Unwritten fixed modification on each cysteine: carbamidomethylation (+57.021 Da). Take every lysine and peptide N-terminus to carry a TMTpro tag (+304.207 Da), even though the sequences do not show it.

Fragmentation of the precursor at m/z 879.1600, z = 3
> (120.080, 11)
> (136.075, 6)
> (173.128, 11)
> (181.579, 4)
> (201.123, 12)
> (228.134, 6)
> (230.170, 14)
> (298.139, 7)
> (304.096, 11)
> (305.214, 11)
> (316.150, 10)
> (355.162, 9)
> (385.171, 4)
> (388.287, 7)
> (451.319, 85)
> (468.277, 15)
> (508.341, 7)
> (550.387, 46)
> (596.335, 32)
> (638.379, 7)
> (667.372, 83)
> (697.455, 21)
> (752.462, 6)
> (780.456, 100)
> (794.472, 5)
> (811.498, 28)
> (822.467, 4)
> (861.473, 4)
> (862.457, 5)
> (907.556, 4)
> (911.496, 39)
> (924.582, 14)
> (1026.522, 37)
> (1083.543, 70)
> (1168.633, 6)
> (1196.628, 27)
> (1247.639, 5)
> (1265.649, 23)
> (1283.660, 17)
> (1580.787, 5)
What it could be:
1. YQALMDGLSLDSLLNFVK (secure)
Modified residues: only the fixed ones; Formula: C108[13C]14H197N23[15N]4O34S; Calculated monoisotopic mass: 2634.4588 Da; Precursor mass error: -0.2 ppm; Matched intensity: 92%; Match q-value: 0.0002; From protein: Nardilysin (Nrdc, Q8BHG1); Protein positions: 843-860; Species: Mus musculus; Residues the ladder does not order: L10-L13
Peak labels:
> (120.080, 11) (imm F)
> (136.075, 6) (imm Y)
> (173.128, 11) (int(LS-CO))
> (181.579, 4) (n/a)
> (201.123, 12) (int(LS))
> (228.134, 6) (int(LN))
> (230.170, 14) (n/a)
> (298.139, 7) (int(SLD-H2O))
> (304.096, 11) (int(MDG))
> (305.214, 11) (tag ion)
> (316.150, 10) (int(SLD))
> (355.162, 9) (n/a)
> (385.171, 4) (n/a)
> (388.287, 7) (n/a)
> (451.319, 85) (y_1)
> (468.277, 15) (b_1)
> (508.341, 7) (n/a)
> (550.387, 46) (y_2)
> (596.335, 32) (b_2)
> (638.379, 7) (n/a)
> (667.372, 83) (b_3)
> (697.455, 21) (y_3)
> (752.462, 6) (a_4)
> (780.456, 100) (b_4)
> (794.472, 5) (y_4-NH3)
> (811.498, 28) (y_4)
> (822.467, 4) (n/a)
> (861.473, 4) (n/a)
> (862.457, 5) (n/a)
> (907.556, 4) (y_5-NH3)
> (911.496, 39) (b_5)
> (924.582, 14) (y_5)
> (1026.522, 37) (b_6)
> (1083.543, 70) (b_7)
> (1168.633, 6) (a_8)
> (1196.628, 27) (b_8)
> (1247.639, 5) (n/a)
> (1265.649, 23) (b_9-H2O)
> (1283.660, 17) (b_9)
> (1580.787, 5) (b_12-H2O)

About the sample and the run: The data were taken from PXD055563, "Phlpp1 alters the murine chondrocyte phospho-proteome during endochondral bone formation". Organism: Mus musculus. Sample details: material: chondrocytes; extract: total protein (unenriched); fraction: 10. The protein sample was treated with trypsin for digestion. Note that the instrument was Orbitrap Fusion Lumos.